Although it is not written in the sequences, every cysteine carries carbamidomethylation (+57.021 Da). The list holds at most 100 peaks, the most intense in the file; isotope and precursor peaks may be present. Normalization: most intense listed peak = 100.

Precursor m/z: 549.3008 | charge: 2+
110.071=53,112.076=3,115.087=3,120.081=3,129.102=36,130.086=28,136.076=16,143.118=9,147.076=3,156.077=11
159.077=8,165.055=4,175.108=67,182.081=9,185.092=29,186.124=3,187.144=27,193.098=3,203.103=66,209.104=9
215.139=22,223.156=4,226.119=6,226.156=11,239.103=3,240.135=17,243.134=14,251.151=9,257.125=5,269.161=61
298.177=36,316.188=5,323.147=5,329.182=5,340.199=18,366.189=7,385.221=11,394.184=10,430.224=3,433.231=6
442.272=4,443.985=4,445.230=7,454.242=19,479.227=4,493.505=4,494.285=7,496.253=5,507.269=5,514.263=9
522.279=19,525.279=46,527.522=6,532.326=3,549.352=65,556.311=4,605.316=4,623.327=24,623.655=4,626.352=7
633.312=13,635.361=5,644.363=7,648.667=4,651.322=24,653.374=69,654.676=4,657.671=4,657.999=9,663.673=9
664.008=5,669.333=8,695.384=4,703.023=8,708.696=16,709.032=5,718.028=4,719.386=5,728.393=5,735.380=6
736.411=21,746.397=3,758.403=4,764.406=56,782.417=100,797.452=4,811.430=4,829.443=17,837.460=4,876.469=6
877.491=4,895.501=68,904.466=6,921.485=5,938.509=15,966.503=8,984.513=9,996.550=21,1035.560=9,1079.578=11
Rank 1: TTIEKANAHL
P(correct): 99%
PTMs: none; Theoretical neutral mass: 1096.5877 Da; Error: -0.6 ppm; Bond coverage: 9 of 9; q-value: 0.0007
Peak labels:
imm H: 110.071
a2: 175.108
b2-H2O: 185.092
internal TI-CO: 187.144
b2: 203.103
internal AH: 209.104
internal TI: 215.139
internal IE: 243.134
y2-H2O: 251.151
internal ANA: 257.125
y2: 269.161
b3-H2O: 298.177
b3: 316.188
internal NAH: 323.147
internal EKA: 329.182
y3: 340.199
internal KANA: 385.221
internal ANAH: 394.184
b4: 445.230
y4: 454.242
y5: 525.279
b6-H2O: 626.352
b6: 644.363
y6: 653.374
b7: 758.403
y7-H2O: 764.406
y7: 782.417
b8-H2O: 811.430
b8: 829.443
y8-H2O: 877.491
y8: 895.501
a9: 938.509
b9: 966.503
y9: 996.550

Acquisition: Biological source: Caenorhabditis elegans. Recorded for this sample: strain: syp-4::ha(ie29); gfp::cosa-1(meIs8); genotype: HA-tagged SYP-4, GFP-tagged COSA-1; material: meiotic nuclei from germline; time: young adult (48 hours after L1); medium: peptone-enriched nematode growth medium with E. coli OP50; treatment: bait: anti-HA antibody (SYP-4::HA); extract: anti-HA immunoprecipitation, in-gel digestion. The proteins were cleaved with chymotrypsin.